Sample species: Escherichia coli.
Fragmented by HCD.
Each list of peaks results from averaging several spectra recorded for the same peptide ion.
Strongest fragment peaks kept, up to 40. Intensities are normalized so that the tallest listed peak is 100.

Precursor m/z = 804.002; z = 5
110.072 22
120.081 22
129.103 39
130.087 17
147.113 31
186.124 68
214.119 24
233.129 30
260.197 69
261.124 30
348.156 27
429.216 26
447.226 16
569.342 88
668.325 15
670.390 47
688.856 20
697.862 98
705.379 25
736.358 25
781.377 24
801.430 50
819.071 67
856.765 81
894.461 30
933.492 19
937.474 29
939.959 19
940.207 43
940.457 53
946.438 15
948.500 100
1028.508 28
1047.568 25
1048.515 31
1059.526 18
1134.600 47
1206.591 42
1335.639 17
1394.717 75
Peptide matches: {"GAYRDNPTALFHQLC[Carbamidomethyl]GDRPATLLLESADIDSKDDLK": "probable"}
Taxon: Escherichia coli
Ions assigned: {"110.072": "immonium H", "120.081": "immonium F", "129.103": "y1-H2O", "130.087": "y1-NH3", "147.113": "y1", "260.197": "y2", "668.325": "y12²⁺", "705.379": "y6", "736.358": "b13²⁺", "819.071": "b22³⁺", "856.765": "b23³⁺", "894.461": "b24³⁺", "933.492": "y8", "937.474": "b25³⁺", "946.438": "b9", "1028.508": "b28³⁺", "1048.515": "y9", "1059.526": "b10", "1206.591": "b11", "1335.639": "y12"}